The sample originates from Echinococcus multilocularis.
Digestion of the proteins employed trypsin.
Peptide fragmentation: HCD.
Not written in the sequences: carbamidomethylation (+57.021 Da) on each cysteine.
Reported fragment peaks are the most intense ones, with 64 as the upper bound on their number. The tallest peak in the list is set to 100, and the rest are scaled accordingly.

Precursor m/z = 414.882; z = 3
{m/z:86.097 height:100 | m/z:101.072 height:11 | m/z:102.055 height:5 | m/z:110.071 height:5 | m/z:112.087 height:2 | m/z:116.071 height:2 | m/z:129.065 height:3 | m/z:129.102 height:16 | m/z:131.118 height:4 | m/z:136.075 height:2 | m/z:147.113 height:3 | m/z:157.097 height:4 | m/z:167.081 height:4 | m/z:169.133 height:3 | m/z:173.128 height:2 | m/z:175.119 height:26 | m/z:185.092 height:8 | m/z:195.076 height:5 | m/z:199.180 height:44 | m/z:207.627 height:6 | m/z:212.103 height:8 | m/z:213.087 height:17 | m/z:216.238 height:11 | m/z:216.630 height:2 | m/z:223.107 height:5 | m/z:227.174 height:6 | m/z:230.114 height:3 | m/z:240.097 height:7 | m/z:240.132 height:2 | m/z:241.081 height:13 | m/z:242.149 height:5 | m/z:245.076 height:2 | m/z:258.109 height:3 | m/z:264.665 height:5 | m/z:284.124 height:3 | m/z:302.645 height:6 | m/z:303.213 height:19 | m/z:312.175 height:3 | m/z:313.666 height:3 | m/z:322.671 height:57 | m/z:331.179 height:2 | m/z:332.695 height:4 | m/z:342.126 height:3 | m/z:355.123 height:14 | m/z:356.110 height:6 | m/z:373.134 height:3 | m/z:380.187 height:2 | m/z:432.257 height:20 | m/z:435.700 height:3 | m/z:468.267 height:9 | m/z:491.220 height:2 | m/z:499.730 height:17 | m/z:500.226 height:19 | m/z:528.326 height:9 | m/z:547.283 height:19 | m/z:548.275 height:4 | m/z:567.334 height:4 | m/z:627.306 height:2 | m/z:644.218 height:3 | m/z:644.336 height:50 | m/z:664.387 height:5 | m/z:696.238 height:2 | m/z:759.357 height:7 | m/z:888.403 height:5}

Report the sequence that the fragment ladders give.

The precursor at m/z 414.882, charge 3+, has a neutral mass of 1241.624 Da.

The y series goes from the C-terminus, and its starting value is water plus a proton (19.018):
y1 175.119: +156.101 = R
y2 303.213: +128.094 = K
y3 432.257: +129.044 = E
y4 547.283: +115.026 = D
y5 644.336: +97.053 = P
y6 759.357: +115.021 = D
y7 888.403: +129.046 = E
Remainder from the last y ion to MH+: 354.23 = an unassigned stretch

The steps fix (354.23 Da)EDPDEKR, where a mass stands for residues that they leave open.

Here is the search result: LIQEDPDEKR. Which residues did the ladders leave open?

354.23: LIQ, 354.227 by calculation
Calculated mass 1241.625 Da; observed 1241.624 Da.

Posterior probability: 99%
Ions assigned: immonium L/I 86.097; y5++ 322.671; y5 644.336; a2 199.180; y1 175.119; y3 432.257; y8-NH3++ 500.226; y2 303.213; y4 547.283; y8-H2O++ 499.730; internal-DP 213.087; internal-QED-H2O 355.123; immonium Q 101.072; internal-DP-CO 185.092; y6 759.357; internal-QE-H2O 240.097; y3-H2O++ 207.627; b2 227.174; y7 888.403; immonium E 102.055; internal-IQ 242.149; y5-H2O++ 313.666; internal-QE-CO 230.114; internal-EDP 342.126; internal-QED 373.134; internal-QE 258.109; y7-H2O++ 435.700; y5-NH3 627.306; internal-ED 245.076; y6++ 380.187; immonium R-NH3 112.087; y3++ 216.630